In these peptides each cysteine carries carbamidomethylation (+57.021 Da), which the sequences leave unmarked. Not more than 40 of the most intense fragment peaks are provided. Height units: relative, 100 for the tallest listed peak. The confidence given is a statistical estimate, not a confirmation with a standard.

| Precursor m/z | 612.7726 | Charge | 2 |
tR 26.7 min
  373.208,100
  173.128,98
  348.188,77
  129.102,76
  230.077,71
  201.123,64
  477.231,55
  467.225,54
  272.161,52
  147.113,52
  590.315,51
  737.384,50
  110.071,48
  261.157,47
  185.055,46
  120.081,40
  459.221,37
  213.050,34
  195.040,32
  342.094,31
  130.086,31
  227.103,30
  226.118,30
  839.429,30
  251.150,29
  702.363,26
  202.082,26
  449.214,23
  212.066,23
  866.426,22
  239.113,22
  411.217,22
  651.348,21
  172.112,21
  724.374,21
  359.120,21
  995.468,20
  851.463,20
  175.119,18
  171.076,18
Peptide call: DNEEFLESNK 0.99
PTMs: none; Molecular formula: C51H77N13O22; Monoisotopic mass: 1223.5306 Da; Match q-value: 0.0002
Ion assignments: 348.188 y(3); 129.102 y(1)-H2O; 230.077 b(2); 477.231 y(4); 147.113 y(1); 590.315 y(5); 737.384 y(6); 261.157 y(2); 120.081 F immonium; 459.221 y(4)-H2O; 213.050 b(2)-NH3; 342.094 b(3)-NH3; 130.086 y(1)-NH3; 202.082 a(2); 212.066 b(2)-H2O; 866.426 y(7); 359.120 b(3); 995.468 y(8)
Looks chimeric with: TVAIHTLDPEK, charge 2, m/z 612.34; its peaks: 201.123 b(2); 272.161 b(3); 373.208 y(3); 702.363 y(6); 839.429 y(7); 851.463 b(8)

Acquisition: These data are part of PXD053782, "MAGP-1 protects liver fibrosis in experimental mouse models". The sample material stems from Mus musculus. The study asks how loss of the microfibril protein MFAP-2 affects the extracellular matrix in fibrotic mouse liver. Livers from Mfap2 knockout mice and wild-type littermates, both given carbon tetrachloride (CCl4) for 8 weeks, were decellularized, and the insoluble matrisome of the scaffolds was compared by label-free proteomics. Experimental condition: material: liver extracellular matrix scaffold; genotype: wild type (Mfap2+/+ littermate); treatment: carbon tetrachloride (CCl4) injection; time: 8 weeks of CCl4; extract: decellularized insoluble matrix, in-solution digest. The protease here was trypsin. Tandem mass spectra were obtained on LTQ Orbitrap Elite by means of HCD fragmentation.